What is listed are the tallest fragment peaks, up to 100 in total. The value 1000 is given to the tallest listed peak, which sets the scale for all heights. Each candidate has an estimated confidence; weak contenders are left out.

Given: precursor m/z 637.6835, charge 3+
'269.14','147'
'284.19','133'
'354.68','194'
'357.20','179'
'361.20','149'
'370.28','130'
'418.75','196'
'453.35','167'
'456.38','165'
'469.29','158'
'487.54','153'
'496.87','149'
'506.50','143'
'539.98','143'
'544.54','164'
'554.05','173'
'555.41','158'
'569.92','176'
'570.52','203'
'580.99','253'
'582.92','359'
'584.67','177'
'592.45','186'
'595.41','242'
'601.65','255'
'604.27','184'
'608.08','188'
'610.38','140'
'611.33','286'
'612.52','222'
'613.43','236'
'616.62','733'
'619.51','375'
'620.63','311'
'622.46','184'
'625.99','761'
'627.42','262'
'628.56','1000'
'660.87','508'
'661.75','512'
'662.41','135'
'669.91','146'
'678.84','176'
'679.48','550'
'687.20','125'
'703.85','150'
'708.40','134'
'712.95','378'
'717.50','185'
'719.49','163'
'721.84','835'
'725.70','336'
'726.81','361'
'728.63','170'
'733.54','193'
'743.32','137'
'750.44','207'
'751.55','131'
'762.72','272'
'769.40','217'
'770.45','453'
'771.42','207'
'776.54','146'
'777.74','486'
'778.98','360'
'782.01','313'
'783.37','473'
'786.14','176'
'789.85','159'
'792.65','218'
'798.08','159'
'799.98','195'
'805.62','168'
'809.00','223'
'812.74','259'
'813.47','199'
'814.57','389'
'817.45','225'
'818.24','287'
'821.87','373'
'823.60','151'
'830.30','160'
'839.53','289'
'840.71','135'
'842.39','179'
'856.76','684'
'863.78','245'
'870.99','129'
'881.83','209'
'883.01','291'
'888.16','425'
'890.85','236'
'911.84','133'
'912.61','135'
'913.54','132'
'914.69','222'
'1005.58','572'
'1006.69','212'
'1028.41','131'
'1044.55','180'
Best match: GIIANPNC[+57.0215]STIQSVVPLK (prob. 90%)
Elemental formula: C83H143N23O26S; Monoisotopic mass: 1910.0295 Da; Precursor error: -0.5 ppm; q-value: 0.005; Protein match: Aspartate-semialdehyde dehydrogenase (asd, A0A0H3KGC8); Protein positions: 119-136; Measured neutral mass: 1910.029 Da; Residues the ladder does not order: G1-I2, A4-N5, P6-N7, C8-T10, Q12-S13, P16-L17
Peaks accounted for: 284.19 is b3; 357.20 is y3; 456.38 is y4; 469.29 is b5; 555.41 is y5; 616.62 is y11 2+; 662.41 is b7-H2O; 678.84 is b13 2+; 721.84 is y13 2+; 728.63 is b14 2+; 770.45 is y7; 771.42 is y7 M+1; 777.74 is b15 2+; 814.57 is y15 2+; 870.99 is y16 2+; 883.01 is b17 2+; 1028.41 is b10

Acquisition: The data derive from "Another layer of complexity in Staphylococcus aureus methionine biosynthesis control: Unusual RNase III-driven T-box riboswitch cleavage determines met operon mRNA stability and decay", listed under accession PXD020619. Material from Staphylococcus aureus subsp. aureus str. Newman was analysed. Peptides were generated by digestion with trypsin. How were the ions fragmented? By CID. Low-resolution MS/MS; allow 0.5 m/z on fragment masses.